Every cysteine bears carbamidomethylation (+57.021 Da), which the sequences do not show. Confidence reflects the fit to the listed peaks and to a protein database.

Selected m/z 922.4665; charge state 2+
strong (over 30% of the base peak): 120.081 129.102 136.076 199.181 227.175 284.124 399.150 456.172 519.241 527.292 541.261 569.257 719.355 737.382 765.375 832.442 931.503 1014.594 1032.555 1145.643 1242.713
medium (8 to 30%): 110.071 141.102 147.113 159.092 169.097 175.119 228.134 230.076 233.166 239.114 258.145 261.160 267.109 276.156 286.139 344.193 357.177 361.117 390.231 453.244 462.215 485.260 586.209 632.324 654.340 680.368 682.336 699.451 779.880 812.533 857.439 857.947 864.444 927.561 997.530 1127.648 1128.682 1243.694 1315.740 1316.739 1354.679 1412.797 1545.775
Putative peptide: (+43.01)-SPADDGLLTVLSLGGEEK
Est. probability: 0.85
Theoretical neutral mass: 1842.9211 Da | Mass error: -1.4 ppm | Explained intensity: 49% | Bonds covered: 14 of 17 | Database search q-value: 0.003 | Source protein: Profilin (DPMN_127932, A0A9D4GZW4) | Residues: 70-87 | Measured neutral mass: 1842.918 Da
Matched peaks: 129.102 = y1-H2O, 147.113 = y1, 228.134 = LGG internal, 258.145 = y2-H2O, 276.156 = y2, 284.124 = PAD internal, 286.139 = DGL internal, 357.177 = LGGE internal, 399.150 = PADD internal, 456.172 = PADDG internal, 462.215 = y4, 519.241 = y5, 569.257 = PADDGL internal, 586.209 = b6, 632.324 = y6, 719.355 = y7, 832.442 = y8, 857.439 = y17^2, 857.947 = y17^2+i, 931.503 = y9, 1032.555 = y10, 1127.648 = y11-H2O, 1145.643 = y11, 1315.740 = y13, 1316.739 = y13+i, 1545.775 = y15

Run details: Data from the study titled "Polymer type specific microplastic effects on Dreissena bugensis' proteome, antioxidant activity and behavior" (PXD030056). The sample comes from Dreissena rostriformis bugensis. Conditions of this sample: material: digestive gland. The protease here was trypsin. Data were collected on Q Exactive HF-X.